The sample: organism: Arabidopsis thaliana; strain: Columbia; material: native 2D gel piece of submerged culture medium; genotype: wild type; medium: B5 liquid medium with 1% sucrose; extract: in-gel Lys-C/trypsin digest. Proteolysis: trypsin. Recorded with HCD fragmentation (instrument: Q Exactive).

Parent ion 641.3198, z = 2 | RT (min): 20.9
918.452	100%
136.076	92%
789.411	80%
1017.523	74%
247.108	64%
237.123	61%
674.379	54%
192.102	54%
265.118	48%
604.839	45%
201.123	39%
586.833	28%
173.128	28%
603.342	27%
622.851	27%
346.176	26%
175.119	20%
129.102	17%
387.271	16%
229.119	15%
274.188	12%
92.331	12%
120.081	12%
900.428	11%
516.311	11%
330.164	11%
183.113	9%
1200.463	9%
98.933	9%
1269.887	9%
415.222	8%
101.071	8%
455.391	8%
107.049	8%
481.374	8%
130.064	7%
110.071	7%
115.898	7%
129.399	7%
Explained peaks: {"175.119": "y1+", "274.188": "y2+", "387.271": "y3+", "516.311": "y4+", "603.342": "y5+", "674.379": "y6+", "789.411": "y7+", "918.452": "y8+", "1017.523": "y9+", "265.118": "b2+", "900.428": "y8-H2O+", "247.108": "b2-H2O+", "346.176": "b3-H2O+", "237.123": "a2+", "173.128": "int(TV-CO)", "183.113": "int(TV-H2O)", "201.123": "int(TV)", "229.119": "int(VE)", "330.164": "int(TVE)", "136.076": "immonium Y"}
Candidate: YTVEDASEIVR [99%]
PTMs: none
Monoisotopic mass: 1280.6248 Da
Precursor error: +0.2 ppm
Intensity explained: 73%
Bond coverage: 9 of 10
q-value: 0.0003